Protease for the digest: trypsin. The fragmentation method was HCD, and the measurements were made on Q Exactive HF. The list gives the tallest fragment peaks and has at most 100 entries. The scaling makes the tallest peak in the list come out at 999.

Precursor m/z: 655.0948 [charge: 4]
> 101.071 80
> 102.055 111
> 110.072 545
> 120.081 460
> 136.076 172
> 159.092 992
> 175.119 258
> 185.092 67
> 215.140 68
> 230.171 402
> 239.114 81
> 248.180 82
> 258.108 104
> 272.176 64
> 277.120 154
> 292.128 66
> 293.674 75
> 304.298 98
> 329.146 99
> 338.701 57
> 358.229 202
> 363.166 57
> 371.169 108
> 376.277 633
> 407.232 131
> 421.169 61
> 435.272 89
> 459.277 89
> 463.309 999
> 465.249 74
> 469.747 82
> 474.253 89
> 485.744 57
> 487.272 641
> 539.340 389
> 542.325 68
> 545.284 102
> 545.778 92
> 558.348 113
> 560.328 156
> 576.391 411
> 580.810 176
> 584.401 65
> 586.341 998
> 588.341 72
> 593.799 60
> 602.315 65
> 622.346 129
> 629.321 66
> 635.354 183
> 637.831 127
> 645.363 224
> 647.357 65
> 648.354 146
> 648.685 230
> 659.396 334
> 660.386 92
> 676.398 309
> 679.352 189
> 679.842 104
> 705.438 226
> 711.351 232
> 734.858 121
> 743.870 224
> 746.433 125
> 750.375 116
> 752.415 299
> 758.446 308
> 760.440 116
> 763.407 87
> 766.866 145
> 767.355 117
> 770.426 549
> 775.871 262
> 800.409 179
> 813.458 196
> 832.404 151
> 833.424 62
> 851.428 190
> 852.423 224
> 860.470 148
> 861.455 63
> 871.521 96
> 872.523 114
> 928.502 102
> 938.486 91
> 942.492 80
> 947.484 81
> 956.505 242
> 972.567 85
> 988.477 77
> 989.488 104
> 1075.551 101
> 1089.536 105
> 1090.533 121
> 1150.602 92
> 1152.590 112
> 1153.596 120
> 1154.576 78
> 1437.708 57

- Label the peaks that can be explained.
  101.071 imm. Q | 102.055 imm. E | 120.081 imm. F | 136.076 imm. Y | 230.171 intact tag | 329.146 int(QEA) | 358.229 b1 | 363.166 int(QAY) | 376.277 y1 | 421.169 int(YQE) | 459.277 b2 | 463.309 y2 | 560.328 b3 | 576.391 y3 | 659.396 b4 | 705.438 y4 | 746.433 b5 | 860.470 b6 | 947.484 b7 | 1075.551 b8 | 1437.708 b11

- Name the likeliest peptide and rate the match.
  [TMT6plex]-QTTVSNSQQAYQEAFEISK[TMT6plex]
Assignment confidence: very strong, 99%
Probably mixed in: [TMT6plex]-QVMGLITHTDSPYIR (3+), giving 175.119 y1 | 588.341 b3 | 635.354 y5 | 645.363 b4 | 750.375 y6 | 758.446 b5 | 851.428 y7 | 1089.536 y9